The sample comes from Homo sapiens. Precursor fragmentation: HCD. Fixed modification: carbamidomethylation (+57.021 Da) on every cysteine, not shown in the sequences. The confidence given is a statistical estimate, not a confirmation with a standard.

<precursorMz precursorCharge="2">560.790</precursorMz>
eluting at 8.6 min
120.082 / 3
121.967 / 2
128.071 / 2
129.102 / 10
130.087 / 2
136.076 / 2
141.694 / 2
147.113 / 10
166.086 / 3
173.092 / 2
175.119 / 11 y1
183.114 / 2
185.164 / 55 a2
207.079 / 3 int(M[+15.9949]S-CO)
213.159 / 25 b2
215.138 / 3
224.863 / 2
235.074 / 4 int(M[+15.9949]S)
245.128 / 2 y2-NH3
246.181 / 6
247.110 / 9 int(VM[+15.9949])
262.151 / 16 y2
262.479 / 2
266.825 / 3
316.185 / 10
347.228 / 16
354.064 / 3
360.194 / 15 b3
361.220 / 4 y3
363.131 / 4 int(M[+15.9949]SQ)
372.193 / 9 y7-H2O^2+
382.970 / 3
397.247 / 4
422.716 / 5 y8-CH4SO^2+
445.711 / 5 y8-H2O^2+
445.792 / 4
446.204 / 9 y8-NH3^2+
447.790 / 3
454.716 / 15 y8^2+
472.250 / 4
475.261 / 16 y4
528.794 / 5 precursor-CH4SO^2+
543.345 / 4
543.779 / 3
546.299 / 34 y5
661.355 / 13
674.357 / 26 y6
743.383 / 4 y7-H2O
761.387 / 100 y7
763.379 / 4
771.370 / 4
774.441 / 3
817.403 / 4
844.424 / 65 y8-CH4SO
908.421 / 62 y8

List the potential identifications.
LVM[+15.9949]SQANVSR (high)